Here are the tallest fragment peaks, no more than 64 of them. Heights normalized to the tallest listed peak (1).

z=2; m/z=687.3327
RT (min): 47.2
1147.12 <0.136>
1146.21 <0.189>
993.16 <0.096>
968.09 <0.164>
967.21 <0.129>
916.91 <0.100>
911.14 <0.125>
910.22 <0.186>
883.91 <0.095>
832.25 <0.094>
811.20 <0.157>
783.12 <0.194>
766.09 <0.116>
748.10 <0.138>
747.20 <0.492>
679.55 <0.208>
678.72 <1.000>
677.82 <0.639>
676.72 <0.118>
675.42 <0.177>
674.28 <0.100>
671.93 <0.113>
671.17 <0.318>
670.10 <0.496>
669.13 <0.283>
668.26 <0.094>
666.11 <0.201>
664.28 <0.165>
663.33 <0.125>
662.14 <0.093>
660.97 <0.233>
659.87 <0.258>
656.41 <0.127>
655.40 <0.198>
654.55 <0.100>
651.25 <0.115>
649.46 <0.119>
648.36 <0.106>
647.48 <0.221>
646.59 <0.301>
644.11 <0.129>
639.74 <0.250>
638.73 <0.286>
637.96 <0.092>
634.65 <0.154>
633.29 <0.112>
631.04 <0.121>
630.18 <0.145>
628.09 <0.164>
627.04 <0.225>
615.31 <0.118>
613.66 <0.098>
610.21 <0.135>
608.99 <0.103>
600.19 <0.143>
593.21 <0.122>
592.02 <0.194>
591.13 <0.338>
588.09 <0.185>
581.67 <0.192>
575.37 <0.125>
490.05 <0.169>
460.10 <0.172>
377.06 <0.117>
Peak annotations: {"377.06": "y3", "490.05": "y4", "591.13": "y5", "747.20": "y7", "910.22": "y8", "967.21": "y9", "615.31": "y11^2+", "627.04": "b6", "783.12": "b8", "666.11": "b7-H2O", "748.10": "y7 isotope", "911.14": "y8 isotope"}
Top candidate: GSDFGYGVTIETK
Match confidence: 99%
PTMs: none | Elemental formula: C61H92N14O22 | Calculated monoisotopic mass: 1372.6511 Da | Share of listed intensity explained: 20% | Cleavages seen: 7 of 12

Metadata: Peptides were produced with trypsin as the protease. Fragmentation type: CID. Fragments were measured at unit resolution, so match them within 0.5 m/z.